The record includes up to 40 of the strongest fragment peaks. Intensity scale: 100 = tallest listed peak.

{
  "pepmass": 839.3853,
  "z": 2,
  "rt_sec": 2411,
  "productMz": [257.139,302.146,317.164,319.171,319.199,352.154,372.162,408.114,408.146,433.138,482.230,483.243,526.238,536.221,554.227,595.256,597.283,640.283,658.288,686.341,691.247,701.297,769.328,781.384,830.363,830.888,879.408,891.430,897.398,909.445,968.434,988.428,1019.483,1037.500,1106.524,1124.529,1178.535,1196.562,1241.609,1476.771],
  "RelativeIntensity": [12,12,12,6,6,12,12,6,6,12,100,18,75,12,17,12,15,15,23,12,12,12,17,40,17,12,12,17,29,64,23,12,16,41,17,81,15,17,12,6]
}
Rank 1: (pyro)-QGTFHSQQAIDYGSR (99%)
Modifications: cyclisation to pyroglutamate on the N-terminus; Calculated mass: 1676.7543 Da; Error: +1.0 ppm; Bond coverage: 7 of 14; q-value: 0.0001; From protein: Succinate--CoA ligase [ADP/GDP-forming] subunit alpha, mitochondrial (SUCLG1, A0A060WKH9); Residues: 45-59; Species: Oncorhynchus mykiss; Observed mass: 1676.756 Da; Stretches of unproven order: Q1-H5, I10-D11, G13-R15
Ions assigned: 319.17: y3 +GSR | 482.23: y4 +Y | 781.38: y7 +AID | 909.45: y8 +Q | 1037.50: y9 +Q | 1124.53: y10 +S | 554.23: b5 | 769.33: b7 +SQ | 897.40: b8 +Q | 968.43: b9 +A | 302.15: y3-NH3 | 891.43: y8-H2O | 1019.48: y9-H2O | 1106.52: y10-H2O | 536.22: b5-H2O | 1178.54: b11-H2O | 526.24: a5 | 830.36: parent-H2O(2+)

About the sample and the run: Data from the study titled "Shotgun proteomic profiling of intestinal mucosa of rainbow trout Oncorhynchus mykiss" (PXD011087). The specimen is from Oncorhynchus mykiss. The sample: material: posterior intestinal mucosa; treatment: Yersinia ruckeri biotype 1 (CSF007-82) bath exposure; time: 3 days post exposure; extract: FASP tryptic digest. Digestion protease: trypsin. Tandem mass spectra were obtained on TripleTOF 5600.